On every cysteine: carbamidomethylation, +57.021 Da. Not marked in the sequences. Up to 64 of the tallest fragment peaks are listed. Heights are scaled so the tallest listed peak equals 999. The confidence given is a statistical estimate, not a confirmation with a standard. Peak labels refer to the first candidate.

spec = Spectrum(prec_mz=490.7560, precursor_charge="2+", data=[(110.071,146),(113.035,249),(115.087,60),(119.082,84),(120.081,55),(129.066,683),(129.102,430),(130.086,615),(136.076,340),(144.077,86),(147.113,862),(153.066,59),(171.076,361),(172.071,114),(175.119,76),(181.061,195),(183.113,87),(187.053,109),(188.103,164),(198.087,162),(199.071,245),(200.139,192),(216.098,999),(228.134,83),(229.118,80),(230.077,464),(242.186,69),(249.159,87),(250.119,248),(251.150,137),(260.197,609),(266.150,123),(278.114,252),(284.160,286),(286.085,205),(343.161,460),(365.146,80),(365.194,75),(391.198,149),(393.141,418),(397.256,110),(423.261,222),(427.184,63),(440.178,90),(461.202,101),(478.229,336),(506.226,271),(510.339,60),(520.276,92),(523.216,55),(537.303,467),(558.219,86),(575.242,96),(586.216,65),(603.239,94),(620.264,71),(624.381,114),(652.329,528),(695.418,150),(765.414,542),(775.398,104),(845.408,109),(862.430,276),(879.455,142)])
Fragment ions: 147.113: y(1) +K, 260.197: y(2) +I, 423.261: y(3) +Y, 537.303: y(4) +N, 652.329: y(5) +D, 765.414: y(6) +L, 879.455: y(7) +N, 216.098: b(2) +TN, 129.102: y(1)-H2O, 130.086: y(1)-NH3, 242.186: y(2)-H2O, 520.276: y(4)-NH3, 862.430: y(7)-NH3, 198.087: b(2)-H2O, 199.071: b(2)-NH3, 427.184: b(4)-NH3, 188.103: a(2), 200.139: int(NL-CO), 228.134: int(NL), 229.118: int(LD), 230.077: int(DN), 250.119: int(NY-CO), 278.114: int(NY), 343.161: int(NLD), 391.198: int(NYI), 393.141: int(DNY), 506.226: int(LDNY), 136.076: immonium Y
ID: TNLDNYIK (firm)
PTMs: none
Explained intensity: 65%
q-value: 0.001
Measured neutral mass: 979.497 Da
Order not fixed by the main ion series: none

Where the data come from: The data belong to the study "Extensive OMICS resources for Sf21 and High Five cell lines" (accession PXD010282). The study's record names Spodoptera frugiperda and Trichoplusia ni. Proteolytic enzyme: trypsin. The peak lists were processed by MaxQuant, which moves fragments of known charge to their 1+ m/z.